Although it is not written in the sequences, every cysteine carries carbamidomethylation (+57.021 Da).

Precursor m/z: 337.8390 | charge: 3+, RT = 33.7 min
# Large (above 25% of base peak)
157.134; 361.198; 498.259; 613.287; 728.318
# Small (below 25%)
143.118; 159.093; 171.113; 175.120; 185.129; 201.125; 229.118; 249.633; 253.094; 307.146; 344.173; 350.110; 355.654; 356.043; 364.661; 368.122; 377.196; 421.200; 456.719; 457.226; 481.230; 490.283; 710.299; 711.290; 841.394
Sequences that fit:
  VAIDDHWR [0.99]
Theoretical neutral mass: 1010.4934 Da; Precursor mass error: +1.8 ppm; Protein: Dihydrolipoyl dehydrogenase (lpdA-2, Q57AY0); Taxon: Brucella abortus; Precursor neutral mass: 1010.495 Da; Residues the ladder does not order: none
Annotated peaks: a(2) (143.118), int AI-CO (157.134), W immonium (159.093), b(2) (171.113), y(1) (175.120), int AI (185.129), int ID-CO (201.125), int ID (229.118), y(3)^2 (249.633), int DH (253.094), y(4)^2 (307.146), y(2)-NH3 (344.173), y(5)-H2O^2 (355.654), y(2) (361.198), y(5)^2 (364.661), int DDH (368.122), y(6)^2 (421.200), y(7)^2 (456.719), y(3)-NH3 (481.230), y(3) (498.259), y(4) (613.287), y(5)-H2O (710.299), y(5)-NH3 (711.290), y(5) (728.318), y(6) (841.394)

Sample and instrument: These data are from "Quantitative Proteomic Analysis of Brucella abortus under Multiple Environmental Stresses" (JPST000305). Origin (species): Brucella abortus. Conditions of this sample: strain: 104-M; material: cells. Protein cleavage by trypsin. Instrument | Q Exactive.